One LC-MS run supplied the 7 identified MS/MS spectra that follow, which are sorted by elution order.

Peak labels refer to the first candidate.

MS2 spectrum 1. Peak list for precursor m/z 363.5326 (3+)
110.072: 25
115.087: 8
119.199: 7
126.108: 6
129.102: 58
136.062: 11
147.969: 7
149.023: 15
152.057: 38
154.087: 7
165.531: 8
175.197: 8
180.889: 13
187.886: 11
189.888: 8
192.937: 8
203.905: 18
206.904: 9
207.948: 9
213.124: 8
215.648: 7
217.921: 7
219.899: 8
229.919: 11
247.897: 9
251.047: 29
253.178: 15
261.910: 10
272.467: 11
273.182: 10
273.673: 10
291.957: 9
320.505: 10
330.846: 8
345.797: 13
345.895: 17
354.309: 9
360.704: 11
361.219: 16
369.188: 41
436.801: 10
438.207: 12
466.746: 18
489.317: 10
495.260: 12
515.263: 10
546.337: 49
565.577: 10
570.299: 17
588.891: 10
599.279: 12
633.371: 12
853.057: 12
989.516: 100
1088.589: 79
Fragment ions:
361.22	y3 +RSV
489.32	y4 +K
546.34	y5 +G
273.67	y5²⁺
633.37	y6 +S
360.70	y7²⁺ +S
466.75	y9²⁺ +PD
369.19	b3 +RPD
438.21	b4-H2O
1088.59	parent
Best candidate: RPDSSGKRSV
Posterior probability: 99%
Neutral mass: 1087.576 Da
Residues whose order the peaks leave open: P2-D3, R8-V10

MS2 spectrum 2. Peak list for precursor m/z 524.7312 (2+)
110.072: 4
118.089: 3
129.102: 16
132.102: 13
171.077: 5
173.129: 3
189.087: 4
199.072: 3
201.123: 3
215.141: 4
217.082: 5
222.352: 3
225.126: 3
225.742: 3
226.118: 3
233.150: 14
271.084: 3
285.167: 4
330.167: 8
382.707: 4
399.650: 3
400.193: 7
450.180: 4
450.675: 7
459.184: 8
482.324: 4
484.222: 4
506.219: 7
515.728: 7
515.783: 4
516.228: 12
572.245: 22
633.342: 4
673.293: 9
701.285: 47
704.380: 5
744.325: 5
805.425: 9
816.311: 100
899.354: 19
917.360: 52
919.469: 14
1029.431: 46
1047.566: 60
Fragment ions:
132.10	y1 +L
233.15	y2 +T
285.17	b2 +RQ
400.19	b3 +D
572.25	b5 +DG
701.29	b6 +E
816.31	b7 +D
917.36	b8 +T
459.18	b8²⁺
215.14	y2-H2O
330.17	y3-H2O
516.23	y5-H2O
899.35	b8-H2O
450.18	b8-H2O²⁺
450.68	b8-NH3²⁺
673.29	a6
515.73	parent-H2O²⁺
189.09	internal DT-CO
199.07	internal DT-H2O
217.08	internal DT
Best candidate: RQDDGEDTL
Posterior probability: 99%
Neutral mass: 1047.448 Da
Residues whose order the peaks leave open: R1-Q2, D4-G5

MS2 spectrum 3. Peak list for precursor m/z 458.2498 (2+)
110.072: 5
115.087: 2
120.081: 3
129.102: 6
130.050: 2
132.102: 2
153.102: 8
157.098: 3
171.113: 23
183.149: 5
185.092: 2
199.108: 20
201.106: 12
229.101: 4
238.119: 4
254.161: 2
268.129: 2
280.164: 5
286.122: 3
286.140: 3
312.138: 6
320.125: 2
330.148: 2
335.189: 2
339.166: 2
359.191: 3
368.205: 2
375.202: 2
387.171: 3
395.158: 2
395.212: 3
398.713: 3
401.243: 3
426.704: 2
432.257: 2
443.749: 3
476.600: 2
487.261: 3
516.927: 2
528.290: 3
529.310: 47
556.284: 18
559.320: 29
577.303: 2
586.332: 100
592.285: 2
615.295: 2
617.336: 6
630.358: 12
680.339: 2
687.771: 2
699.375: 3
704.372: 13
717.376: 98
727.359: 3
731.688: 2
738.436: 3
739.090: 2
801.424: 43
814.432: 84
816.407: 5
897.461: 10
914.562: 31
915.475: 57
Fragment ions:
132.10	y1 +L
559.32	y5
280.16	y5²⁺
630.36	y6 +A
199.11	b2 +TP
286.14	b3 +S
699.38	y7-H2O
268.13	b3-H2O
339.17	b4-H2O
680.34	b7-NH3
171.11	a2
Best candidate: TPSAPSRSL
Posterior probability: 99%
Neutral mass: 914.485 Da
Residues whose order the peaks leave open: T1-P2, P5-S8
Another precursor seems to contribute: TPMGPGRTV, 2+, precursor 458.24. Ions: b3 330.15, b4 387.17, y4 432.26, y5 529.31, y6 586.33, y7 717.38

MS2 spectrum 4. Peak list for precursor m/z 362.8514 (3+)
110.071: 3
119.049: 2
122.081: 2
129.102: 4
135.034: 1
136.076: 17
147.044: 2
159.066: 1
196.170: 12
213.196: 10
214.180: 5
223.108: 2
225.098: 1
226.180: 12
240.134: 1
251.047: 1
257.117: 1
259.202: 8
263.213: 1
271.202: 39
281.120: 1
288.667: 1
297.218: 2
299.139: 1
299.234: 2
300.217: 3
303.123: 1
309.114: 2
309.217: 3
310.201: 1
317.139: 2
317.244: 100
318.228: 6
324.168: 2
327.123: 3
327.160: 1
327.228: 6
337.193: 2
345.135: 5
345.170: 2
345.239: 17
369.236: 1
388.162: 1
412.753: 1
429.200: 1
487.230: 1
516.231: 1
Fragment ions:
288.67	y5²⁺
337.19	y6²⁺ +P
299.14	a2
110.07	Imm-H
136.08	Imm-Y
Best candidate: YYSPHGHIL
Posterior probability: 90%
Neutral mass: 1085.532 Da
Residues whose order the peaks leave open: Y1-S3, H5-L9

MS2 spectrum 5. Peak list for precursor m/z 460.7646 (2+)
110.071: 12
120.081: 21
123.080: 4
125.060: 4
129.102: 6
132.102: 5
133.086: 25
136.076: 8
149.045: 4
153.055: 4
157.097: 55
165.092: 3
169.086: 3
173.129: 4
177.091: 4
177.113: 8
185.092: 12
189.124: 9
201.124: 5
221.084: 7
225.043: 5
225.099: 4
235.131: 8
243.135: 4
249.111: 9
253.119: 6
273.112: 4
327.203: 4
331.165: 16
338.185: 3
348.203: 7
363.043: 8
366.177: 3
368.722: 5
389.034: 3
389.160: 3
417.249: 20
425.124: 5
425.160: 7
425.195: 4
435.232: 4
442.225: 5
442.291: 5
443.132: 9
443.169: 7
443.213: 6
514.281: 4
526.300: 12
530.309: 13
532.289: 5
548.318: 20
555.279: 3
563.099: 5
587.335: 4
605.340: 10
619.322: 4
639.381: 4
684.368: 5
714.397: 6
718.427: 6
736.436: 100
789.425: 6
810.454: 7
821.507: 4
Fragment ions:
132.10	y1 +L
189.12	y2 +G
526.30	y5 +HSL
639.38	y6 +L
736.44	y7 +P
368.72	y7²⁺
417.25	y8²⁺ +P
185.09	b2 +SP
532.29	b5 +PLH
619.32	b6 +S
789.43	b8 +LG
718.43	y7-H2O
514.28	b5-H2O
714.40	b7-H2O
157.10	a2
173.13	internal SL-CO
201.12	internal SL
225.10	internal HS
338.19	internal LHS
348.20	internal PLH
435.23	internal PLHS
548.32	internal PLHSL
605.34	internal PLHSLG
110.07	Imm-H
Best candidate: SPPLHSLGL
Posterior probability: 99%
Neutral mass: 919.515 Da
Residues whose order the peaks leave open: none

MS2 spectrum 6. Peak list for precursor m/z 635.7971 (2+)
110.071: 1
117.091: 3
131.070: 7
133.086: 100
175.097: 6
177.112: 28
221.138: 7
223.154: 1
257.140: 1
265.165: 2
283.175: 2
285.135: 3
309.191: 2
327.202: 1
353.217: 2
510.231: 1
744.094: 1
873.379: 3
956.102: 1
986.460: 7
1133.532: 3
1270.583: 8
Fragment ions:
510.23	y4
873.38	y7 +TFD
986.46	y8 +I
1133.53	y9 +F
285.14	b2 +HF
257.14	a2
1270.58	parent
110.07	Imm-H
Best candidate: HFITFDGDRY
Posterior probability: 90%
Neutral mass: 1269.580 Da
Residues whose order the peaks leave open: T4-D6, G7-Y10

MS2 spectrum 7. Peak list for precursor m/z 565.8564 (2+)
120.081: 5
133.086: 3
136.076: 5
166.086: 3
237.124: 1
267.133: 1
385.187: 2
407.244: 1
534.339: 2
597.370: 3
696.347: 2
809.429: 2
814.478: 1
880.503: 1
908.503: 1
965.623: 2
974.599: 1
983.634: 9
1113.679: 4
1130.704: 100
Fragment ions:
166.09	y1 +F
534.34	y4 +VIR
974.60	y8
597.37	b5
965.62	b8 +VIR
1130.70	parent
120.08	Imm-F
Best candidate: RLIVDVIRF
Posterior probability: 90%
Neutral mass: 1129.698 Da
Residues whose order the peaks leave open: L2-D5, V6-R8

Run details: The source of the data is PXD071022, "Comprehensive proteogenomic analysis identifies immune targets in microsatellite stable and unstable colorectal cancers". The sample was obtained from Homo sapiens. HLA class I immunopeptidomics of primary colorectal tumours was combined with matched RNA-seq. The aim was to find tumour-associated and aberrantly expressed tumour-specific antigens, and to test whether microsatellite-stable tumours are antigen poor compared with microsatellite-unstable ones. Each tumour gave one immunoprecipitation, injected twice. Sample conditions: material: primary tumor tissue (colon); clinical group: mucinous adenocarcinoma; extract: HLA class I peptides (W6/32 immunoprecipitation). The analysis was done without digesting the sample with a protease. The instrument was Orbitrap Ascend.